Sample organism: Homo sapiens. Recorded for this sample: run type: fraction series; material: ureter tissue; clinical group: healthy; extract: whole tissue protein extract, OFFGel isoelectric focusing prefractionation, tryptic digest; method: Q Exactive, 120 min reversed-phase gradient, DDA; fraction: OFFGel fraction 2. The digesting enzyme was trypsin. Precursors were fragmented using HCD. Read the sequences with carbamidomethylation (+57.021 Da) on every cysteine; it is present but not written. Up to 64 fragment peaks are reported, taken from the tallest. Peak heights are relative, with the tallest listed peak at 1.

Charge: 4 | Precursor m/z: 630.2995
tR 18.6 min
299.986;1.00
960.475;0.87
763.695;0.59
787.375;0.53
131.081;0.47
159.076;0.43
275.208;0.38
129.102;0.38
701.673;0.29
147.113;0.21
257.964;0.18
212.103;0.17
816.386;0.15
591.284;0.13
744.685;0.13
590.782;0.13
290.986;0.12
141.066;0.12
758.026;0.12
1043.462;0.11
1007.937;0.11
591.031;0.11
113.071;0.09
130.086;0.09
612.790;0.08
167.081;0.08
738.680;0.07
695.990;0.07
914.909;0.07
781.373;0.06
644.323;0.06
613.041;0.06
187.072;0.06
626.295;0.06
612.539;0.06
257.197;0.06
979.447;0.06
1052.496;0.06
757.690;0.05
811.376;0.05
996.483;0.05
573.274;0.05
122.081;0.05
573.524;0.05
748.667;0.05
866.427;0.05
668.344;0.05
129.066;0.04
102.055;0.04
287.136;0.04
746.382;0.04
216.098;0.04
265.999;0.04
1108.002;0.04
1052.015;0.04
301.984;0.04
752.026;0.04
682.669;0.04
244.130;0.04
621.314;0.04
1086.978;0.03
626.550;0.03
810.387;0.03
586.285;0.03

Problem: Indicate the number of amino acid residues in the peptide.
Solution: Residue count: 23.

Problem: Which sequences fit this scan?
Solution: ASAGEGDQAHREQGKEQAMFDKK (prob. 99%)

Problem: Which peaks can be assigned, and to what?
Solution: 102.055 is E immonium | 129.066 is AG internal | 129.102 is y1-18 | 130.086 is y1-17 | 131.081 is a2 | 141.066 is b2-18 | 147.113 is y1 | 159.076 is b2 | 187.072 is GE internal | 212.103 is b3-18 | 216.098 is SAG internal | 244.130 is DK internal | 257.197 is y2-18 | 275.208 is y2 | 287.136 is b4 | 590.782 is y21^4 | 591.031 is y21^4 iso1 | 591.284 is y21^4 iso2 | 612.539 is y22^4 | 612.790 is y22^4 iso1 | 613.041 is y22^4 iso2 | 644.323 is y16^3 | 668.344 is y5 | 682.669 is y17^3 | 701.673 is y18^3 | 744.685 is y19^3 | 748.667 is b21^3 | 763.695 is y20^3 | 787.375 is y21^3 | 816.386 is y22^3 | 866.427 is y14^2 | 979.447 is y8-17 | 996.483 is y8 | 1052.015 is y18^2 | 1108.002 is y19-17^2